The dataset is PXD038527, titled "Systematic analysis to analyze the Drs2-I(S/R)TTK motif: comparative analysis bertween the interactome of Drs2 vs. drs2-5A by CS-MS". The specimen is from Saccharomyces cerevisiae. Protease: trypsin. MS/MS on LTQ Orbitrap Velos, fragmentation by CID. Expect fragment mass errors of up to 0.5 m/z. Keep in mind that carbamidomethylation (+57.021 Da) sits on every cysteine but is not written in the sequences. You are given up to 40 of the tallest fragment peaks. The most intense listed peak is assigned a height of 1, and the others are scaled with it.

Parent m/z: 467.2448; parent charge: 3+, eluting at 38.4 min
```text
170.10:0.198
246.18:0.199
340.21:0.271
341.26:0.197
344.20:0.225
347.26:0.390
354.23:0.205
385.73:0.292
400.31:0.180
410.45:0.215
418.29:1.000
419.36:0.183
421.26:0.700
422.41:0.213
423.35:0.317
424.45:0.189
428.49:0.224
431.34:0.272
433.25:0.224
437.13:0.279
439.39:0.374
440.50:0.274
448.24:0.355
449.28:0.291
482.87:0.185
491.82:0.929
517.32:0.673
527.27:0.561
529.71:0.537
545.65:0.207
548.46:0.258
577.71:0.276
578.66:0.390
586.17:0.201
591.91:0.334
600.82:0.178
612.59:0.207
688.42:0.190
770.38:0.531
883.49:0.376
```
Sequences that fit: {"AQSPDEAALVATAR": "90%"}
Mods: none | Elemental formula: C58H98N18O22 | Mass error: +1.6 ppm | Matched intensity: 48% | Species: Saccharomyces cerevisiae | Measured neutral mass: 1398.713 Da | Order not shown by the fragments: A1-Q2, S3-A8, A13-R14
What each peak is:
```text
170.10:0.198 [?]
246.18:0.199 [y2]
340.21:0.271 [?]
341.26:0.197 [?]
344.20:0.225 [?]
347.26:0.390 [y3]
354.23:0.205 [?]
385.73:0.292 [b8^2+]
400.31:0.180 [y4-H2O]
410.45:0.215 [?]
418.29:1.000 [y4]
419.36:0.183 [y4 13C]
421.26:0.700 [?]
422.41:0.213 [?]
423.35:0.317 [?]
424.45:0.189 [?]
428.49:0.224 [?]
431.34:0.272 [?]
433.25:0.224 [b9-H2O^2+]
437.13:0.279 [?]
439.39:0.374 [?]
440.50:0.274 [?]
448.24:0.355 [?]
449.28:0.291 [?]
482.87:0.185 [b10-H2O^2+]
491.82:0.929 [b10^2+]
517.32:0.673 [y5]
527.27:0.561 [b11^2+]
529.71:0.537 [?]
545.65:0.207 [?]
548.46:0.258 [y11-H2O^2+]
577.71:0.276 [b12^2+]
578.66:0.390 [?]
586.17:0.201 [?]
591.91:0.334 [?]
600.82:0.178 [y12^2+]
612.59:0.207 [?]
688.42:0.190 [?]
770.38:0.531 [b8]
883.49:0.376 [b9]
```